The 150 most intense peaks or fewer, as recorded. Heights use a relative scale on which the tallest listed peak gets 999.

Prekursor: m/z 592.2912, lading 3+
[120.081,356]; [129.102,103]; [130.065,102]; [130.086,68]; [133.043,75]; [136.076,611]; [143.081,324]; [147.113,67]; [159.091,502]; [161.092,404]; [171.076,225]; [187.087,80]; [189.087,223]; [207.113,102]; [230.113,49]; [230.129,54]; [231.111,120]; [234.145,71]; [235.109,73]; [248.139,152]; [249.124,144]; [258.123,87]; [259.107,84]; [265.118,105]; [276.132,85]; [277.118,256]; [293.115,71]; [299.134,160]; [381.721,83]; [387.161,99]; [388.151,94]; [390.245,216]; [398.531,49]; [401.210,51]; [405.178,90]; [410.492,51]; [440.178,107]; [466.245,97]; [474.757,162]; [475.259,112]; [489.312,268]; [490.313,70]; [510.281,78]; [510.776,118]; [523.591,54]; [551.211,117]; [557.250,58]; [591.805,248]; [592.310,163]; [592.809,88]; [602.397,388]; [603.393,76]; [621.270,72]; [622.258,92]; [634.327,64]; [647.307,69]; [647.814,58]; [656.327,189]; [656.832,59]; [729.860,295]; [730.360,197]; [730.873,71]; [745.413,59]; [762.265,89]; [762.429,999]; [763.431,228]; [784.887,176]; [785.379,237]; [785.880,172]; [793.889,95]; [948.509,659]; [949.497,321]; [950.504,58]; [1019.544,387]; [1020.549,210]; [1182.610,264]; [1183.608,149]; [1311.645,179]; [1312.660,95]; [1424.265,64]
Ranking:
* STQFEYAWC(+57.02)LVRSK (99%)
Modified residues: carbamidomethylation on C9; Calculated mass: 1773.8508 Da; Precursor mass error: +0.5 ppm; Matched intensity: 77%; Backbone bonds with an ion: 12 of 13; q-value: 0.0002; Source protein: Mitochondrial fission 1 protein (FIS1, Q9Y3D6); Observed mass: 1773.852 Da
What each peak is:
147.113 y1+
234.145 y2+
390.245 y3+
489.312 y4+
602.397 y5+
762.429 y6+
381.721 y6++
948.509 y7+
474.757 y7++
1019.544 y8+
510.281 y8++
1182.610 y9+
1311.645 y10+
656.327 y10++
729.860 y11++
793.889 y12++
189.087 b2+
129.102 y1-H2O+
130.086 y1-NH3+
466.245 y7-NH3++
784.887 y12-H2O++
785.379 y12-NH3++
171.076 b2-H2O+
299.134 b3-H2O+
161.092 a2+
207.113 int. YA-CO
230.113 int. TQ
230.129 int. AW-CO
235.109 int. YA
248.139 int. QF-CO
249.124 int. FE-CO
258.123 int. AW
259.107 int. FE-H2O
265.118 int. EY-CO
276.132 int. QF
277.118 int. FE
293.115 int. EY
405.178 int. QFE
440.178 int. FEY
120.081 imm. F
133.043 imm. C(cam)
136.076 imm. Y
159.091 imm. W
475.259 y7++ M+1
490.313 y4+ M+1
656.832 y10++ M+1
730.360 y11++ M+1
763.431 y6+ M+1
785.880 y12-NH3++ M+1
1020.549 y8+ M+1
1183.608 y9+ M+1

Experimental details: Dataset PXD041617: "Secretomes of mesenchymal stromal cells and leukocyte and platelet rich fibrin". The biological material was derived from Homo sapiens. The sample: material: L-PRF conditioned medium; extract: conditioned medium, 3 kDa ultrafiltration. The digestion used trypsin. Data were collected with HCD fragmentation on LTQ Orbitrap Elite.